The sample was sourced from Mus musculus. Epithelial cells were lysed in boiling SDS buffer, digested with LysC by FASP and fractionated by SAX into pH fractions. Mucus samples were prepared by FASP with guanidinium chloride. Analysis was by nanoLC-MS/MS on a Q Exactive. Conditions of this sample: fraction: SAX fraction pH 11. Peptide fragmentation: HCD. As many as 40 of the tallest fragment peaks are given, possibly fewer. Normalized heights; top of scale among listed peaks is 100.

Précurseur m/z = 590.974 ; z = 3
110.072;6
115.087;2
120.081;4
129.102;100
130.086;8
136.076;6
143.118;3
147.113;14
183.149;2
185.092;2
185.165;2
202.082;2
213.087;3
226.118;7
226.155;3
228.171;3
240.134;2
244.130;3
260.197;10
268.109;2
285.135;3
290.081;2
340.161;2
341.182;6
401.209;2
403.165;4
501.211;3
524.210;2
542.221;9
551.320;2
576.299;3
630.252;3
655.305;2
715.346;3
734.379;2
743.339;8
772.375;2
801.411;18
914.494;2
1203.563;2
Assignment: VKPDKC(+57.02)ELPQNSDIK
Assignment confidence: 0.99
Competing matches: none found
Modifications: carbamidomethylation on C6 | Intensity explained: 77% | Cleavages seen: 7 of 14 | Organism: Mus musculus | Precursor neutral mass: 1769.900 Da
Peak labels:
110.072;6 [?]
115.087;2 [?]
120.081;4 [?]
129.102;100 [y1-H2O+]
130.086;8 [y1-NH3+]
136.076;6 [?]
143.118;3 [?]
147.113;14 [y1+]
183.149;2 [?]
185.092;2 [?]
185.165;2 [?]
202.082;2 [?]
213.087;3 [?]
226.118;7 [?]
226.155;3 [?]
228.171;3 [b2+]
240.134;2 [?]
244.130;3 [?]
260.197;10 [y2+]
268.109;2 [?]
285.135;3 [?]
290.081;2 [?]
340.161;2 [internal PQN]
341.182;6 [internal KPD]
401.209;2 [y7++]
403.165;4 [internal C(+57.02)EL]
501.211;3 [internal PDKC(+57.02)]
524.210;2 [?]
542.221;9 [internal PQNSD]
551.320;2 [b5-NH3+]
576.299;3 [y5+]
630.252;3 [internal PDKC(+57.02)E]
655.305;2 [internal PQNSDI]
715.346;3 [?]
734.379;2 [?]
743.339;8 [internal PDKC(+57.02)EL]
772.375;2 [y13++]
801.411;18 [y7+]
914.494;2 [y8+]
1203.563;2 [y10+]